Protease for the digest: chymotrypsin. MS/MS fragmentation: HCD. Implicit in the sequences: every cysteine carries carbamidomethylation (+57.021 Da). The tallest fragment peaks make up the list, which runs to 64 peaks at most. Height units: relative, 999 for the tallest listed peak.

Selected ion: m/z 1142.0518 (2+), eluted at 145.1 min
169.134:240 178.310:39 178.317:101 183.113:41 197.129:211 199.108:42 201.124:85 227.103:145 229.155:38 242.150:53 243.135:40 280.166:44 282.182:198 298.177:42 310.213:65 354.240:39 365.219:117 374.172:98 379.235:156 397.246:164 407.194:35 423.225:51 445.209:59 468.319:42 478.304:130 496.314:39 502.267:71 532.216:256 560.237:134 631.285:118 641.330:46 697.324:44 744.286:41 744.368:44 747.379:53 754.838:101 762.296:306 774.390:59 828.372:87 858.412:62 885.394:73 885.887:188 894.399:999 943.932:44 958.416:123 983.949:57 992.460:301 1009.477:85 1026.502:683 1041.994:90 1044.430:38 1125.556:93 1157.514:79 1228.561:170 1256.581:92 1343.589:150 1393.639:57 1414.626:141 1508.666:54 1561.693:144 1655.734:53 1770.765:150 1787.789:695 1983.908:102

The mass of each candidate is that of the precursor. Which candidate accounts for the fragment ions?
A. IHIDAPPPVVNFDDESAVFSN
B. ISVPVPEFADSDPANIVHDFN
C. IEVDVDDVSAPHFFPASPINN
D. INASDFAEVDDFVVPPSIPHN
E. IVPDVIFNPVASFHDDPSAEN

Answer: B

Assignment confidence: very strong, 99%
Peak assignments: VP-CO internal at 169.134 | b2-H2O at 183.113 | VP internal at 197.129 | PE-CO internal at 199.108 | b2 at 201.124 | PE internal at 227.103 | b3-H2O at 282.182 | PEF internal at 374.172 | b4-H2O at 379.235 | b4 at 397.246 | PVPE internal at 423.225 | PEFA internal at 445.209 | a5 at 468.319 | b5-H2O at 478.304 | b5 at 496.314 | y4 at 532.216 | PEFAD internal at 560.237 | y5 at 631.285 | PVPEFA internal at 641.330 | y6 at 744.368 | y7 at 858.412 | y16-H2O++ at 885.394 | y16-NH3++ at 885.887 | y16++ at 894.399 | y17++ at 943.932 | y18-NH3++ at 983.949 | y18++ at 992.460 | y9-NH3 at 1009.477 | y9 at 1026.502 | y19++ at 1041.994 | y11 at 1228.561 | y12 at 1343.589 | y13 at 1414.626 | y14 at 1561.693 | y16-NH3 at 1770.765 | y16 at 1787.789 | y18 at 1983.908